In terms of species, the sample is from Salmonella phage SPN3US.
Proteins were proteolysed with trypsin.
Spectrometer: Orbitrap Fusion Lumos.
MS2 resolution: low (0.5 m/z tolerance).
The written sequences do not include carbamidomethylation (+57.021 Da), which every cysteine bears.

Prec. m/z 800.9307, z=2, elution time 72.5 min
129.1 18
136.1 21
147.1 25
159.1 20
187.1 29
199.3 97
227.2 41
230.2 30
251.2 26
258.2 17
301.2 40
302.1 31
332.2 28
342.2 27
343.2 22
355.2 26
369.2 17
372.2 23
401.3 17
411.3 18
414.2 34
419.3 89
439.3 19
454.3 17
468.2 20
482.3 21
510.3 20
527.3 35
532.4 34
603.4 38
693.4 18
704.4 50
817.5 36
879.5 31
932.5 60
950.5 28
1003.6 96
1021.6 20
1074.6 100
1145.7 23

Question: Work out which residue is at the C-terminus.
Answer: Lysine [K].

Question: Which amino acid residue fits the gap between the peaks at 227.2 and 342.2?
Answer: Here the gap is 115.0, a match for aspartate (D) with its residue mass of 115.0.

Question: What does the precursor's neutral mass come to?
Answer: 1599.847 Da, calculated as (m/z − 1.00728) × 2.

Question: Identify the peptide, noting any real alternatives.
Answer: LLDNAAADLTAISGQK
Match confidence: 0.99
Could also be: none

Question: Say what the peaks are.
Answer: {"147.1": "y1", "332.2": "y3", "419.3": "y4", "532.4": "y5", "603.4": "y6", "704.4": "y7", "817.5": "y8", "932.5": "y9", "1003.6": "y10", "1074.6": "y11", "1145.7": "y12", "227.2": "b2", "342.2": "b3", "527.3": "b5", "129.1": "y1-H2O", "258.2": "y2-NH3", "401.3": "y4-H2O", "439.3": "b4-NH3", "510.3": "b5-NH3", "879.5": "b9-H2O", "199.3": "a2"}

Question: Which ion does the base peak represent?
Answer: Ion: y11. m/z: 1074.6. Corresponds to the last 11 residues (AADLTAISGQK), charge 1+.

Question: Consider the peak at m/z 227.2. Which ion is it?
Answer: m/z 227.2 is due to b2, that is, the first 2 residues (LL), charge 1+.

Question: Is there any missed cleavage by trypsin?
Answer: None present.